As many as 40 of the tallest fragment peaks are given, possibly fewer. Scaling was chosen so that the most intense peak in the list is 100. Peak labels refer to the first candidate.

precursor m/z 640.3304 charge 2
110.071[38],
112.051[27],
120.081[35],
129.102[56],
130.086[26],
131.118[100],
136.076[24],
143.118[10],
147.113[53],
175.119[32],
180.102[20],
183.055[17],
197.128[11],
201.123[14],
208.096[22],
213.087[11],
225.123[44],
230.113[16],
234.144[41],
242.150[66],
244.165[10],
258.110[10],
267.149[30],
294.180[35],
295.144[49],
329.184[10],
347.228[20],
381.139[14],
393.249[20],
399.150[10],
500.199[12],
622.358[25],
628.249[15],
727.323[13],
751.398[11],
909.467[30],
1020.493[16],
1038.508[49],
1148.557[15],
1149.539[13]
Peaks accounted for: 242.150 = b2 | 129.102 = y1-H2O | 147.113 = y1 | 1038.508 = y9 | 225.123 = b2-NH3 | 294.180 = y2 | 120.081 = imm(F) | 909.467 = y8 | 130.086 = y1-NH3 | 622.358 = y5 | 393.249 = y3 | 230.113 = internal TQ | 1020.493 = y9-H2O | 1148.557 = y10-H2O | 1149.539 = y10-NH3 | 751.398 = y6 | 258.110 = internal QE | 329.184 = internal TQV
Proposed peptide: LQEGTETQVFK (confident)
Modifications: none; Formula: C56H90N14O20; Calculated monoisotopic mass: 1278.6456 Da; Error: +0.5 ppm; Matched intensity: 50%; Bond coverage: 7 of 10; Precursor neutral mass: 1278.646 Da

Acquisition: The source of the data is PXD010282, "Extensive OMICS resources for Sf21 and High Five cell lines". The study covers Spodoptera frugiperda and Trichoplusia ni. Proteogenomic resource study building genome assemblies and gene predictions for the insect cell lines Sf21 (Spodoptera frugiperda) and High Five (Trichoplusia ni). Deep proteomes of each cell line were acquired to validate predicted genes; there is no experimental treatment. Sample conditions: strain: Sf21; material: cells; extract: tryptic peptides, high pH reversed-phase prefractionated; method: MaxQuant Andromeda peak list, HCD FTMS. Digestion: trypsin. Multiply charged fragments may be listed at their singly charged m/z, since the data were charge-deconvoluted.